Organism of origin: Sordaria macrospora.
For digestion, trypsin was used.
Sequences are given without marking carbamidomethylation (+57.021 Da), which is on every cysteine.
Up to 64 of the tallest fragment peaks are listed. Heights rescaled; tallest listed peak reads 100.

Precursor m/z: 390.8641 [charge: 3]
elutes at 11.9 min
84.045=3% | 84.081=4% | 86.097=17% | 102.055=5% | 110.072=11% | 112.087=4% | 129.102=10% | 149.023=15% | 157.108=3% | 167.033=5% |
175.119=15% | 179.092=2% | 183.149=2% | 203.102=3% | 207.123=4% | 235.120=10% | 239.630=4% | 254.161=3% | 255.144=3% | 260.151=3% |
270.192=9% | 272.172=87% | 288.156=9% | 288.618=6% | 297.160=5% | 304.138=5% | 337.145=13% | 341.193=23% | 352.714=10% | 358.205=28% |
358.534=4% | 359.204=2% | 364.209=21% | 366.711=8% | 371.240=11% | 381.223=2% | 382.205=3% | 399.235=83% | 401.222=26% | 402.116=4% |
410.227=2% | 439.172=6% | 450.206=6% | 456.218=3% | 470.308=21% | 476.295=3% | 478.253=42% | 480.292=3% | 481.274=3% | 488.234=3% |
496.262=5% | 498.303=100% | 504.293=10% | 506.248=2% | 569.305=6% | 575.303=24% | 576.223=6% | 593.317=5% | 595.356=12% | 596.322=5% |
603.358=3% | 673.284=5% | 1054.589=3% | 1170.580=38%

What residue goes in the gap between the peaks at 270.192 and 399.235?
Taking the difference yields 129.043, in agreement with glutamate (E), residue mass 129.043.

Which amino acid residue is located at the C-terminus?
It is arginine (R).

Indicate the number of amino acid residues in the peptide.
Residue count: 9.

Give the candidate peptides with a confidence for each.
RLEVPHS[Phospho]PR
Chance of being right: 99%
Close rivals: -

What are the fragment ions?
y1 (175.119), y2 (272.172), y3 (439.172), y4 (576.223), y4 2+ (288.618), y5 (673.284), y5 2+ (337.145), b2 (270.192), b3 (399.235), b4 (498.303), b5 (595.356), b6 2+ (366.711), b7 2+ (450.206), y1-H2O (157.108), y2-H2O (254.161), y2-NH3 (255.144), y3-H3PO4 (341.193), y4-H3PO4 (478.253), y4-H3PO4 2+ (239.630), y5-H3PO4 (575.303), y5-H3PO4 2+ (288.156), b3-H2O (381.223), b3-NH3 (382.205), b4-H2O (480.292), b4-NH3 (481.274), b7-H3PO4 2+ (401.222), a3 (371.240), a4 (470.308), prec-H3PO4 3+ (358.205), prec (1170.580), PH-CO internal (207.123), PH internal (235.120), PHS[Phospho] internal (402.116), imm. E-H2O (84.045), imm. L/I (86.097), imm. E (102.055), imm. H (110.072), imm. R-NH3 (112.087)

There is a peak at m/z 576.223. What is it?
The identity of the m/z 576.223 peak is y4: the last 4 residues (HSPR), charge 1+.

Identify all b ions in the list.
b2, b3, b4, b5, b6 and b7.